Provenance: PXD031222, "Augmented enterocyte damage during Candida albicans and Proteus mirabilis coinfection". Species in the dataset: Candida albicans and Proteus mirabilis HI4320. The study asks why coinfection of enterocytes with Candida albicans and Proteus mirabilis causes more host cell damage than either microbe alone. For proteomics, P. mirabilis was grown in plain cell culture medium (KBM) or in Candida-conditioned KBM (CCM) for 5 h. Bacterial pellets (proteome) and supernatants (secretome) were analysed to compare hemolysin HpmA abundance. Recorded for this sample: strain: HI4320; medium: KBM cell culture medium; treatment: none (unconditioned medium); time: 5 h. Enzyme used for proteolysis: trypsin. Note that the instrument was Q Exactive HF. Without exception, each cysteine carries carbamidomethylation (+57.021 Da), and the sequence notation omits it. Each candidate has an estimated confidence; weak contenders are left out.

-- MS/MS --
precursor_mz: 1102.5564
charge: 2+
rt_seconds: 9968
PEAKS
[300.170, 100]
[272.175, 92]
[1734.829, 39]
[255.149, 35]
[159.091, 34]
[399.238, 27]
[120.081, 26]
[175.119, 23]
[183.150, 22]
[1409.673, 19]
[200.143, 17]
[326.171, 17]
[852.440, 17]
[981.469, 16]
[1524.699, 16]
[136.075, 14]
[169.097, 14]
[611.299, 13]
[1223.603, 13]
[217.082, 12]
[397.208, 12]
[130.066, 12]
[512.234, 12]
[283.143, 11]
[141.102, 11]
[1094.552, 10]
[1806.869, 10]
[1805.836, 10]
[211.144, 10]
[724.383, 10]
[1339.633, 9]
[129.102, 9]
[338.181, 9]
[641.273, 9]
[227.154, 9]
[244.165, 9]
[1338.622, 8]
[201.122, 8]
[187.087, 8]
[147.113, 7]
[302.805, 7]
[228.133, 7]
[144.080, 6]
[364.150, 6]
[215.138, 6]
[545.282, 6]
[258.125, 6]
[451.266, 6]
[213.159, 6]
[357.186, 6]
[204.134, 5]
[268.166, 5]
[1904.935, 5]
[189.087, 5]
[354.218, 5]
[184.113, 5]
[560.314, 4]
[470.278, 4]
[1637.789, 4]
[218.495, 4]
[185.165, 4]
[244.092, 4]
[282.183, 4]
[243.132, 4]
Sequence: WLVAPIDADEIEQLCIYR 99%
PTMs: only the fixed ones | Elemental formula: C100H154N24O30S | Theoretical neutral mass: 2203.0983 Da | Mass error: -0.0 ppm | Share of listed intensity explained: 71% | Observed mass: 2203.098 Da | Order taken from the database: W1-L2
Peak labels: b2 300.17, a2 272.18, y14 1734.83, imm W 159.09, b3 399.24, y1 175.12, internal PI-CO 183.15, y11 1409.67, internal PID 326.17, y6 852.44, y7 981.47, y12 1524.70, imm Y 136.08, internal AP 169.10, y4 611.30, y9 1223.60, internal APID 397.21, internal PIDAD 512.23, internal AP-CO 141.10, y8 1094.55, internal PI 211.14, y5 724.38, y10+i 1339.63, y2 338.18, internal PIDADE 641.27, y10 1338.62, internal EI-CO 215.14, y3 451.27, internal LV 213.16, internal VAP 268.17, y16 1904.94, b4 470.28, y13 1637.79, internal LV-CO 185.17, internal API 282.18, internal EI 243.13